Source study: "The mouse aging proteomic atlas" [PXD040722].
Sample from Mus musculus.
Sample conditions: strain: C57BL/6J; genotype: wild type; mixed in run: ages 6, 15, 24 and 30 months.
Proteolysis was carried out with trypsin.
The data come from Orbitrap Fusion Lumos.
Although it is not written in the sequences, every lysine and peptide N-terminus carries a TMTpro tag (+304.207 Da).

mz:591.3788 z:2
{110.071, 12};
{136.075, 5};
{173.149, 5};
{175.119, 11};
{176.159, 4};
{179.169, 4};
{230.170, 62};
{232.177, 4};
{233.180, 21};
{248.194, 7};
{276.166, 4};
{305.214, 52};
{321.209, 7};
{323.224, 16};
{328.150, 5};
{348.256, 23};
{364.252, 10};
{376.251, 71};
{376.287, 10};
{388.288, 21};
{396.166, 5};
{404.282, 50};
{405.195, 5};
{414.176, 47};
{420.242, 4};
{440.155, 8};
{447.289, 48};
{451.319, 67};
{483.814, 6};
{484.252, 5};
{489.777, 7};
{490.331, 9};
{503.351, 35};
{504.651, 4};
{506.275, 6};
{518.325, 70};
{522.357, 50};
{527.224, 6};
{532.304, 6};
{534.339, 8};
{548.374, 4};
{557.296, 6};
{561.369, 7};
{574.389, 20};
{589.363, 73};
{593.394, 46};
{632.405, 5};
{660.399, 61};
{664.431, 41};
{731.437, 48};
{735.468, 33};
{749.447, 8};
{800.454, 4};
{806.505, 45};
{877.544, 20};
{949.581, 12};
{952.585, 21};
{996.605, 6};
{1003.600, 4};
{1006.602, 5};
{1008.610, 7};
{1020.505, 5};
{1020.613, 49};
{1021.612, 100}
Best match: AAAAAAK - almost certain, 99%
Modified residues: only the fixed ones
Calculated monoisotopic mass: 1180.7425 Da
Mass error: +0.5 ppm
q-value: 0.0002
Peak labels:
  305.214 intact tag
  348.256 a1
  376.251 b1
  447.289 b2
  451.319 y1
  490.331 a3
  518.325 b3
  522.357 y2
  561.369 a4
  589.363 b4
  593.394 y3
  632.405 a5
  660.399 b5
  664.431 y4
  731.437 b6
  735.468 y5
  806.505 y6